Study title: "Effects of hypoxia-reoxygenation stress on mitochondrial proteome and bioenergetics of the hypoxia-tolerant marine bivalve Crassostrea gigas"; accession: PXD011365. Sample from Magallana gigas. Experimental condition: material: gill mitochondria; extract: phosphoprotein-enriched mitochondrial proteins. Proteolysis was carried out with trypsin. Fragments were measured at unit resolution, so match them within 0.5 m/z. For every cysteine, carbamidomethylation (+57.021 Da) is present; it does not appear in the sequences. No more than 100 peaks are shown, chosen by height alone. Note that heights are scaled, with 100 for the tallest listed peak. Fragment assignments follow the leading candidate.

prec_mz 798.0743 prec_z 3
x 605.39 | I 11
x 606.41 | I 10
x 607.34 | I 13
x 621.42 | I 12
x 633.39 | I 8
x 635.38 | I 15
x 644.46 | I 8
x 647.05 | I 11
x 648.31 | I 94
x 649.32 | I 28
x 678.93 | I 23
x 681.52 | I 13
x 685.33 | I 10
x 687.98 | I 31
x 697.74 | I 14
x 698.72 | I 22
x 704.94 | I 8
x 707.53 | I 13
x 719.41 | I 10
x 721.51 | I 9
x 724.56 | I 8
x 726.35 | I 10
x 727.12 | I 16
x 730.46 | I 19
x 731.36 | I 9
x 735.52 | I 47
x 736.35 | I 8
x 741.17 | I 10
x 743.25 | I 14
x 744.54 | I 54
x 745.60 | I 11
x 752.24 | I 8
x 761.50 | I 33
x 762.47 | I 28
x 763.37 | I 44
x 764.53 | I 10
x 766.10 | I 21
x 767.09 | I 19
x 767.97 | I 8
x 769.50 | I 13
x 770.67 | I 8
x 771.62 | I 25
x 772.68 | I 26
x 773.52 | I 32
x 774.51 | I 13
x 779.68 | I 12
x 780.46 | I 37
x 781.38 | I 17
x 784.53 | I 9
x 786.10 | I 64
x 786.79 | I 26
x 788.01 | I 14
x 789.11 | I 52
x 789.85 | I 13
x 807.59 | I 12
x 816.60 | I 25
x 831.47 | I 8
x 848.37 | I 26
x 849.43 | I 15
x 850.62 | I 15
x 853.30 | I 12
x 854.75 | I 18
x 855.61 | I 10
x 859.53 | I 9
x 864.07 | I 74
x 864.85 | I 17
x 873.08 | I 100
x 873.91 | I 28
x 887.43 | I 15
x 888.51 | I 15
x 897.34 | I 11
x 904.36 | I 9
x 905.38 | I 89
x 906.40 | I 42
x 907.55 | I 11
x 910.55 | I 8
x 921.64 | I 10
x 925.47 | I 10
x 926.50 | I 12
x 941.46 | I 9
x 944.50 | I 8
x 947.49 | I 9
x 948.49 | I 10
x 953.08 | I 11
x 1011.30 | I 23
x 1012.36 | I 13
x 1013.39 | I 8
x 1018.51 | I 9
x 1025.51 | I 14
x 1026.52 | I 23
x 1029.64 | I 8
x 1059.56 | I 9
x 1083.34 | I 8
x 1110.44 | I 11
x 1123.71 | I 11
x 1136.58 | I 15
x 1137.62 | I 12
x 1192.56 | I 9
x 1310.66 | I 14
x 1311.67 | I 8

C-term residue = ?
K, that is, lysine.

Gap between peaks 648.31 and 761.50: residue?
The difference is 113.19, which corresponds to leucine or isoleucine (L/I), residue mass 113.08.

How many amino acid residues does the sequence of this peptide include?
Its length is 23 residues.

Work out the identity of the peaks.
b12^2 644.46, y6 648.31, y6 iso1 649.32, b7-18 685.33, b13^2 687.98, b14-18^2 735.52, b14^2 744.54, y7 761.50, b16^2 816.60, y8 848.37, y8 iso1 849.43, b17-18^2 864.07, b17^2 873.08, y9 905.38, y9 iso1 906.40, b18^2 921.64, y10 1018.51, b20^2 1029.64, b10 1059.56, b22^2 1123.71

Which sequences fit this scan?
LSTSNAEKVELDSLGSLPDTSTK (prob. 0.99)

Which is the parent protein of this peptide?
Leucine-rich repeat-containing protein 16A (CGI_10005776, K1QCS7), residues 1024 to 1046 (not unique: other genes encoding it, 2).